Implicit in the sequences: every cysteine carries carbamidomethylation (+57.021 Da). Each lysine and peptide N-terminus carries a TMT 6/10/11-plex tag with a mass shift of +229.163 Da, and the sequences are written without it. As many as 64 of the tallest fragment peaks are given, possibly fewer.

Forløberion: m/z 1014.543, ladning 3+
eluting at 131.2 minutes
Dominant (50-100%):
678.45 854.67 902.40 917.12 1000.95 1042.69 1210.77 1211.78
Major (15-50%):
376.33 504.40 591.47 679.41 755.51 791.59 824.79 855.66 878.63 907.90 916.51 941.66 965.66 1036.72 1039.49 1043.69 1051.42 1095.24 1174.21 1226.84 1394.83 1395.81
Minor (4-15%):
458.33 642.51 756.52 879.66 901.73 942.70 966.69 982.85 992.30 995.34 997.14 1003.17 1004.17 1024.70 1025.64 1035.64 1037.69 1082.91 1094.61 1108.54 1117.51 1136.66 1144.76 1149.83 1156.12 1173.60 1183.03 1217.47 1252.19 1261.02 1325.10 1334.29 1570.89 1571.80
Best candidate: TPNNVVSTPAPSPDASQLASSLSSQK
Assignment confidence: 99%
Lower-ranked matches: n/a
Matched intensity: 68%
Cleavages seen: 15 of 25
Protein: LIM domain only protein 7 (LMO7, Q8WWI1)
Organism: Homo sapiens
Measured neutral mass: 3040.607 Da
Order taken from the database: T1-V5, P9-A10, P11-S12, P13-Q17
Assignments:
m/z 376.33: y1
m/z 504.40: y2
m/z 591.47: y3
m/z 678.45: y4
m/z 679.41: y4+i
m/z 755.51: b5
m/z 756.52: b5+i
m/z 791.59: y5
m/z 824.79: y14(2+)
m/z 854.67: b6
m/z 855.66: b6+i
m/z 878.63: y6
m/z 879.66: y6+i
m/z 916.51: y16(2+)
m/z 941.66: b7
m/z 942.70: b7+i
m/z 965.66: y7
m/z 966.69: y7+i
m/z 1000.95: y18(2+)
m/z 1024.70: b8-18
m/z 1036.72: y8
m/z 1037.69: y8+i
m/z 1039.49: b19(2+)
m/z 1042.69: b8
m/z 1043.69: b8+i
m/z 1051.42: y19(2+)
m/z 1082.91: b20(2+)
m/z 1094.61: y20(2+)
m/z 1149.83: y9
m/z 1173.60: b22-18(2+)
m/z 1183.03: b22(2+)
m/z 1210.77: b10
m/z 1211.78: b10+i
m/z 1217.47: b23-18(2+)
m/z 1394.83: b12
m/z 1395.81: b12+i

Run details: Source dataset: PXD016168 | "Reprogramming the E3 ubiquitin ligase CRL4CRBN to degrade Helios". Biological source: Homo sapiens. Recorded for this sample: run type: fraction series; strain: Jurkat; material: cells; health: T-cell acute lymphoblastic leukemia cell line; time: 4 hours; tmt channels: vehicle (DMSO) x3, ALV1 1 µM, ALV2 1 µM; fraction: 17. Cleaved with trypsin. Run on Orbitrap Fusion Lumos, fragmented with CID. Fragment tolerance: 0.5 m/z.